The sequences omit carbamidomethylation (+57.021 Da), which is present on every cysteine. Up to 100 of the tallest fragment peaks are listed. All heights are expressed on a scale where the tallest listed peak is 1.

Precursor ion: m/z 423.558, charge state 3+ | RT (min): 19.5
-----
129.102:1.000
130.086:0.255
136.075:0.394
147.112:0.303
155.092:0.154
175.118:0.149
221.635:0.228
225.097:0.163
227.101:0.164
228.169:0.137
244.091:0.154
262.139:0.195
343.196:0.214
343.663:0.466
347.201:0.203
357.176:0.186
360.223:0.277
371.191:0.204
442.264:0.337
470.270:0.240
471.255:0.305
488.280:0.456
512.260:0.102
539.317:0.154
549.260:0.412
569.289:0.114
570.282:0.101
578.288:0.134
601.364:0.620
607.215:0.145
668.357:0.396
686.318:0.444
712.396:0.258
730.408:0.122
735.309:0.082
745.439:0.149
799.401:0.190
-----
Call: LNELLHSDATR, probability 0.99
Modifications: none; Matched intensity: 24%; Bond coverage: 7 of 10; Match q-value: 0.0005; Protein's organism: Mycolicibacterium smegmatis; Order not fixed by the main ion series: N2-E3, S7-D8, A9-T10
Peak annotations: 343.663 = y6^2 | 686.318 = y6 | 549.260 = y5 | 347.201 = y3 | 799.401 = y7 | 357.176 = b3 | 175.118 = y1 | 578.288 = y10^2 | 512.260 = y9-H2O^2

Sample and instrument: The sample analysed here came from Mycolicibacterium smegmatis. Proteins were subjected to digestion with trypsin. Spectra were recorded on Orbitrap Fusion Lumos using HCD fragmentation.